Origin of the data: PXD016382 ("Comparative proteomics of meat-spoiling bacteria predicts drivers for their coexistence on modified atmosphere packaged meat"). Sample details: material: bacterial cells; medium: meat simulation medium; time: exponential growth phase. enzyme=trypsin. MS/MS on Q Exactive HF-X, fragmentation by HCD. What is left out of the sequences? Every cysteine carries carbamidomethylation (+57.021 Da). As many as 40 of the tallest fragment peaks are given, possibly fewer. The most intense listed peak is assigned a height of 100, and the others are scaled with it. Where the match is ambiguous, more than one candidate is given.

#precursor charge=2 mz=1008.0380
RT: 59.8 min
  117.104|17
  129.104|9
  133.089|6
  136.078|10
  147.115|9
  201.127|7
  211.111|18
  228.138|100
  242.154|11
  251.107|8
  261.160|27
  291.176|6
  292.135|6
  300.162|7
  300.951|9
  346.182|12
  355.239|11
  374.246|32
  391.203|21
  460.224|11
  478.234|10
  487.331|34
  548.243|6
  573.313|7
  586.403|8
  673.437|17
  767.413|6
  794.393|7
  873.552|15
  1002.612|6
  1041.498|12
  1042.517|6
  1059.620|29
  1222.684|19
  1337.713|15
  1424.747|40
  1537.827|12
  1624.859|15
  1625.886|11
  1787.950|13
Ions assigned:
m/z 129.104: y1-H2O
m/z 136.078: imm Y
m/z 147.115: y1
m/z 201.127: internal-SL
m/z 211.111: b2-NH3
m/z 228.138: b2
m/z 251.107: internal-YS
m/z 261.160: y2
m/z 292.135: internal-QY
m/z 374.246: y3
m/z 391.203: b3
m/z 460.224: b4-H2O
m/z 478.234: b4
m/z 487.331: y4
m/z 573.313: b5-H2O
m/z 586.403: y5
m/z 673.437: y6
m/z 873.552: y8
m/z 1059.620: y10
m/z 1222.684: y11
m/z 1337.713: y12
m/z 1424.747: y13
m/z 1537.827: y14
m/z 1624.859: y15
Assignment: VQYSLSDYGESLSVILNK 0.99
PTMs: none
Formula: C90H143N21O31
Backbone bonds with an ion: 14 of 17
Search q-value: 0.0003
Protein: Transcriptional regulator (ytcD, A0A1D2KGF9)
Species: Brochothrix thermosphacta
Measured neutral mass: 2014.061 Da
Order not fixed by the main ion series: V1-Q2, G9-E10, S11-L12